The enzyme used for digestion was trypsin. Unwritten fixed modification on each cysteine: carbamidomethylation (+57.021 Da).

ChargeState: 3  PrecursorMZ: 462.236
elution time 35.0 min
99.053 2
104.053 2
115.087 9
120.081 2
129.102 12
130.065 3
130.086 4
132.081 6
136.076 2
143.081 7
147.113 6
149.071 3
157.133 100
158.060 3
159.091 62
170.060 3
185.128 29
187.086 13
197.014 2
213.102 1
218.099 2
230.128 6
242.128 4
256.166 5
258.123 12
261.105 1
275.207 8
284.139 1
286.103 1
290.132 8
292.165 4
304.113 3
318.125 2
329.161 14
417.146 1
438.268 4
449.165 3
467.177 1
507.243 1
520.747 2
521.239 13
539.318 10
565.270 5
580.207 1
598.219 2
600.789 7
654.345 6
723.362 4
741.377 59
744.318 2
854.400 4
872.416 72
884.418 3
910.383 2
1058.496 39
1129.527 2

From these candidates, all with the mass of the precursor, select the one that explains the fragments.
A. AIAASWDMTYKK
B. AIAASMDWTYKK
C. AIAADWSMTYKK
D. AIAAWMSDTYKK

D
Ion matches (b and y): 10 for A, 10 for B, 10 for C and 13 for D.

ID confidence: very high
Peak labels:
imm M: 104.05
int(AA-CO): 115.09
y_1-H2O: 129.10
y_1-NH3: 130.09
imm Y: 136.08
int(AA): 143.08
y_1: 147.11
a_2: 157.13
imm W: 159.09
b_2: 185.13
int(AW-CO): 230.13
b_3: 256.17
int(AW): 258.12
y_2: 275.21
int(SDT-H2O): 286.10
int(WM-CO): 290.13
int(YK): 292.17
int(SDT): 304.11
int(WM): 318.13
int(AAW): 329.16
y_3: 438.27
int(SDTY): 467.18
y_8-H2O^2: 520.75
y_8-NH3^2: 521.24
y_4: 539.32
y_9^2: 565.27
y_10^2: 600.79
y_5: 654.35
y_6-H2O: 723.36
y_6: 741.38
y_7-H2O: 854.40
y_7: 872.42
y_8: 1058.50
y_9: 1129.53